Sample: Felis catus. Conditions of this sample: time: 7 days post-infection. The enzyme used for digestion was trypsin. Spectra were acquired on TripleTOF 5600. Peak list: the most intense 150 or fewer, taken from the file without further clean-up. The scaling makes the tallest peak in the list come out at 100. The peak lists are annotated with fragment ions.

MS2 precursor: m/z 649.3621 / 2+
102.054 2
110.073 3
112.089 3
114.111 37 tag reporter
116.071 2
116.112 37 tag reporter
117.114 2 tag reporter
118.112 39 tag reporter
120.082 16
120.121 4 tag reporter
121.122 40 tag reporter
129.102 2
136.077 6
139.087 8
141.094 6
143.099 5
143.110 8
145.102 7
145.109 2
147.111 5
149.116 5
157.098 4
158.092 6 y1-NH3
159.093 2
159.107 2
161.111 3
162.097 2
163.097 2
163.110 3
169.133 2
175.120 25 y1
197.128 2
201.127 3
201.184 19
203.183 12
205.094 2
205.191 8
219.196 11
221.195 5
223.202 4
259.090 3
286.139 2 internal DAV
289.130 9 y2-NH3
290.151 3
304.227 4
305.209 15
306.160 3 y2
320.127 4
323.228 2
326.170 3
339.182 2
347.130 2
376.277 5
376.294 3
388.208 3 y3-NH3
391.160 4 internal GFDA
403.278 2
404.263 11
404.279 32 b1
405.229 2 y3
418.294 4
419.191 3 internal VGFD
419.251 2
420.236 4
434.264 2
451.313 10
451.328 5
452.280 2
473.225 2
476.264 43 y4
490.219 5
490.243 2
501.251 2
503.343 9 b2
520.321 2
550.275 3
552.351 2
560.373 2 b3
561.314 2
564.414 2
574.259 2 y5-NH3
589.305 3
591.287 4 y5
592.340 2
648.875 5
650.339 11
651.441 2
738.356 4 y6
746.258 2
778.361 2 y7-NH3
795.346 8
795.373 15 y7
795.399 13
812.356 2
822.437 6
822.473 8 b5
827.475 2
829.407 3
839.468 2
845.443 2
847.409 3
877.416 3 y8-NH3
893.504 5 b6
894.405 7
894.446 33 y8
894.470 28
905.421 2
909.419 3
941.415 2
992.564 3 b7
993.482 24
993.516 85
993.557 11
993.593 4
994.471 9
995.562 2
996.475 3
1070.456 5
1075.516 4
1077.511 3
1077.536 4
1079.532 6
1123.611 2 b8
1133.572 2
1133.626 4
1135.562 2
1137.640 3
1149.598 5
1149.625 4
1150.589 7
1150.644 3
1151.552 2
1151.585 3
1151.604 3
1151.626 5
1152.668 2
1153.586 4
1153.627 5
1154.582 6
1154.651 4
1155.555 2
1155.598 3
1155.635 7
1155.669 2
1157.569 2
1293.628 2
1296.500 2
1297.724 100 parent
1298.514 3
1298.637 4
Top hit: [+304.2054]-VVGFDAVMR [near certain]
Modifications: an iTRAQ 8-plex tag on the N-terminus
Mass error: -5.4 ppm
Explained intensity: 43%
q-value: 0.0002
Protein match: SEC24 homolog C, COPII coat complex component (SEC24C, A0ABI7ZV11)
Location: 771-779
Organism: Felis catus